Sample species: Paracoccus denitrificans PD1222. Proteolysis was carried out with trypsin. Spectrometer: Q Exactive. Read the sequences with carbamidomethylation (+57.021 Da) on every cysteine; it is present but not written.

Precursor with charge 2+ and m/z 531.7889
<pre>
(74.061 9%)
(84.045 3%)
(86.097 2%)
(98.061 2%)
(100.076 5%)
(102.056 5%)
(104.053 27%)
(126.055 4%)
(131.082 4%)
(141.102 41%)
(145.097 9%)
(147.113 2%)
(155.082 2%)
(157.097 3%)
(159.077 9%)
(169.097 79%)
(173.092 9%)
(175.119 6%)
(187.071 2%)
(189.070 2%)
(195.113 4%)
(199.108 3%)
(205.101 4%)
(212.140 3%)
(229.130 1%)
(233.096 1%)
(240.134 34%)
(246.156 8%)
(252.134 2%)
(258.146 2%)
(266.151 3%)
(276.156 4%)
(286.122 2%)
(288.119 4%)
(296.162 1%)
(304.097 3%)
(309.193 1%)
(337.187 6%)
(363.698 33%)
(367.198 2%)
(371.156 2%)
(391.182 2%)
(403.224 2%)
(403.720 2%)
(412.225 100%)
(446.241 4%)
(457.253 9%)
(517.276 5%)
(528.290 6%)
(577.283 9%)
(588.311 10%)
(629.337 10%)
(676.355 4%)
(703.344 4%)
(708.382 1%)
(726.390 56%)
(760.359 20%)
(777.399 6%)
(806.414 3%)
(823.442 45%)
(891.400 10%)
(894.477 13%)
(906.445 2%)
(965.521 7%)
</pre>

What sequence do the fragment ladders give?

Precursor neutral mass is 1061.563 Da (m/z 531.7889, charge state 2+).

Take water plus a proton (19.018) as the start and read the y series from the C-terminus:
y1 175.119: +156.101 = R
y2 246.156: +71.037 = A
y4 457.253: +211.097 = perhaps N + P (order unknown)
y5 528.290: +71.037 = A
y6 629.337: +101.047 = T
y7 726.390: +97.053 = P
y8 823.442: +97.052 = P
y9 894.477: +71.035 = A
y10 965.521: +71.044 = A
Difference between MH+ and the last y ion: 97.05 = P

b fragments, read from the N-terminus, starting with one proton (1.007):
b2 169.097: +168.090 = perhaps A + P (order unknown)
b3 240.134: +71.037 = A
b4 337.187: +97.053 = P

That gives PAAPPTA{211.097}AR; these steps do not settle the rest.

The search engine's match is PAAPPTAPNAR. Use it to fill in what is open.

- PN: calculated 211.096, observed 211.097
The peptide's calculated mass is 1061.562 Da.

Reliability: near certain, 99%
Ions assigned: imm(T) (74.061); a2+ (141.102); internal TA-CO (145.097); internal TA-H2O (155.082); b2+ (169.097); internal TA (173.092); y1+ (175.119); internal PP (195.113); internal PT (199.108); a3+ (212.140); y2-NH3+ (229.130); b3+ (240.134); y2+ (246.156); internal APP (266.151); internal PPT (296.162); a4+ (309.193); b4+ (337.187); y7++ (363.698); internal APPT (367.198); y8-H2O++ (403.224); y8++ (412.225); y4+ (457.253); b6-H2O+ (517.276); y5+ (528.290); b7-H2O+ (588.311); y6+ (629.337); y7-H2O+ (708.382); y7+ (726.390); y8-NH3+ (806.414); y8+ (823.442); y9+ (894.477); y10+ (965.521)